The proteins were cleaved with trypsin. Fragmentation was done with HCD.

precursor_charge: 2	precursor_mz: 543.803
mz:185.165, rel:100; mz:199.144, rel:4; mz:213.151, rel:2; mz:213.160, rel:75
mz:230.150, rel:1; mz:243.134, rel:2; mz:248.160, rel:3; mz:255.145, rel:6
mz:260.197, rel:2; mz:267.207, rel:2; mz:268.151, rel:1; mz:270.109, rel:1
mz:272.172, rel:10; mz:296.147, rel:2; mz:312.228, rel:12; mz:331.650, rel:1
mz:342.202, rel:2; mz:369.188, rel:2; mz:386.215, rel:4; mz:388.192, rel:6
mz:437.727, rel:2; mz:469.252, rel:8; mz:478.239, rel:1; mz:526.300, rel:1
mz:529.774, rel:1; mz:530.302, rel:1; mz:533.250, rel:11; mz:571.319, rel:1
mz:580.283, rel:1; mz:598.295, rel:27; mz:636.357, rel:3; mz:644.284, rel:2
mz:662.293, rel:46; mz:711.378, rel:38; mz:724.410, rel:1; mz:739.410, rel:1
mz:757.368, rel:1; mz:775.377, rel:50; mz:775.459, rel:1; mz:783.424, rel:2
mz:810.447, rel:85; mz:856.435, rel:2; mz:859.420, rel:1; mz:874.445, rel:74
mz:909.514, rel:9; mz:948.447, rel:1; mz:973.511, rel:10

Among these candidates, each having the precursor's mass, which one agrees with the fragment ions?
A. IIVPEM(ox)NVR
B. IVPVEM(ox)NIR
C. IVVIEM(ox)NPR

C, IVVIEM(ox)NPR. Ion matches (b and y): 1 for A, 4 for B and 12 for C.

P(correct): 99%
Annotated peaks: 272.172 y2+, 386.215 y3+, 533.250 y4+, 662.293 y5+, 331.650 y5++, 775.377 y6+, 388.192 y6++, 874.445 y7+, 437.727 y7++, 973.511 y8+, 213.160 b2+, 312.228 b3+, 255.145 y2-NH3+, 369.188 y3-NH3+, 469.252 y4-CH4SO+, 598.295 y5-CH4SO+, 644.284 y5-H2O+, 711.378 y6-CH4SO+, 757.368 y6-H2O+, 810.447 y7-CH4SO+, 856.435 y7-H2O+, 909.514 y8-CH4SO+, 185.165 a2+, 199.144 int. VV, 243.134 int. IE, 342.202 int. VIE